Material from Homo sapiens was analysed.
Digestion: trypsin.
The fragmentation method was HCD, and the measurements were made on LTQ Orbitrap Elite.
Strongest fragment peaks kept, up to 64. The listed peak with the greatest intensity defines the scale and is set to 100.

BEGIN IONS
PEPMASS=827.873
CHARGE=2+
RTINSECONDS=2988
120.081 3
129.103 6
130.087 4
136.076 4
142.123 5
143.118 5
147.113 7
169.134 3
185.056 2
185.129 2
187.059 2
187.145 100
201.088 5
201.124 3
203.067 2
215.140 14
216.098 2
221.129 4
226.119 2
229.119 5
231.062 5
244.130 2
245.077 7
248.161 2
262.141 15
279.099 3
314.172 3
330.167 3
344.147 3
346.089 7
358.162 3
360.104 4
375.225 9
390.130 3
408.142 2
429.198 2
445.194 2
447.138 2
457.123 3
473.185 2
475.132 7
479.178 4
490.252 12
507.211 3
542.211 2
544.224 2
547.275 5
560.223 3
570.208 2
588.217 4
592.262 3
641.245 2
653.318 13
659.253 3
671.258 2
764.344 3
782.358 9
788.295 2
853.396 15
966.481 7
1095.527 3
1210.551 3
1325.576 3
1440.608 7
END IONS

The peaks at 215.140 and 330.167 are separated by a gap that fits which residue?
It works out to 115.027, which fits aspartate (D) (residue mass 115.027).

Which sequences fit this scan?
TLDDDELAEYDLDK - firm

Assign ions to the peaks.
129.10 → y1-H2O
130.09 → y1-NH3
136.08 → imm Y
147.11 → y1
185.13 → internal LA
187.15 → a2
201.09 → internal AE
201.12 → internal LD-CO
203.07 → internal DD-CO
215.14 → b2
229.12 → internal LD
231.06 → internal DD
244.13 → y2-H2O
245.08 → internal DE
262.14 → y2
279.10 → internal YD
314.17 → internal ELA
330.17 → b3
344.15 → internal LDD
346.09 → internal DDD
358.16 → internal DEL
360.10 → internal DDE
375.23 → y3
390.13 → internal EYD-H2O
408.14 → internal EYD
429.20 → internal DELA
445.19 → b4
475.13 → internal DDDE
479.18 → internal AEYD
490.25 → y4
507.21 → internal YDLD
542.21 → b5-H2O
560.22 → b5
653.32 → y5
671.26 → b6-H2O
764.34 → y6-H2O
782.36 → y6
853.40 → y7
966.48 → y8
1095.53 → y9
1210.55 → y10
1325.58 → y11
1440.61 → y12

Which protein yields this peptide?
Periodic tryptophan protein 1 homolog (PWP1, Q13610), residues 86 to 99.

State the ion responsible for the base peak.
m/z 187.145 is labelled a2, which refers to the first 2 residues (TL), charge 1+, minus CO.